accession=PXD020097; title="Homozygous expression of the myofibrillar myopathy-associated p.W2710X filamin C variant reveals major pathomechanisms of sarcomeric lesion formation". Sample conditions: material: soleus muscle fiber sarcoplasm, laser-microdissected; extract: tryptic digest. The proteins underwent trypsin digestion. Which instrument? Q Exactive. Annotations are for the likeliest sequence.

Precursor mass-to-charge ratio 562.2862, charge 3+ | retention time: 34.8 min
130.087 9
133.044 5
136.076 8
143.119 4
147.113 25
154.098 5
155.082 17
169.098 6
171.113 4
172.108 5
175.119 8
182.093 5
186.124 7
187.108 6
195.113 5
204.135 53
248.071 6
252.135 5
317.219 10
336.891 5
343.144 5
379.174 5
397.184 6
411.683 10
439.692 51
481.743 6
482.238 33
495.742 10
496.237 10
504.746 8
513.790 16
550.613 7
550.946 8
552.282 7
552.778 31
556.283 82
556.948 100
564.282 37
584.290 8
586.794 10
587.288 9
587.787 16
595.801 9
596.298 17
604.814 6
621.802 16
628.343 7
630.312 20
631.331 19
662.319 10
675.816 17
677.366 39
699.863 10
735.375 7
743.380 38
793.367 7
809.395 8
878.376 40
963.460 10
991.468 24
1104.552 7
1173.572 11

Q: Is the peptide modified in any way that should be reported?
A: Yes, this peptide carries carbamidomethylation on C12.

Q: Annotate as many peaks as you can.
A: 130.087 -> y1-NH3; 133.044 -> imm(C(cam)); 143.119 -> internal GI-CO; 147.113 -> y1; 171.113 -> internal GI; 172.108 -> a2; 182.093 -> b2-H2O; 186.124 -> y2-H2O; 187.108 -> y2-NH3; 204.135 -> y2; 248.071 -> internal SC(+57.02); 317.219 -> y3; 439.692 -> b8-NH3++; 495.742 -> b9-H2O++; 496.237 -> b9-NH3++; 504.746 -> b9++; 552.282 -> b10-H2O++; 552.778 -> b10-NH3++; 556.283 -> p-H2O+++; 564.282 -> y5; 595.801 -> b11-H2O++; 596.298 -> b11-NH3++; 631.331 -> y11++; 675.816 -> b12-H2O++; 677.366 -> y6; 699.863 -> y12++; 743.380 -> y13++; 878.376 -> b8-NH3; 991.468 -> b9-NH3; 1104.552 -> b10-NH3

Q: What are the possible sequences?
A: {"QASHREEGILSC(+57.02)IGK": "99%"}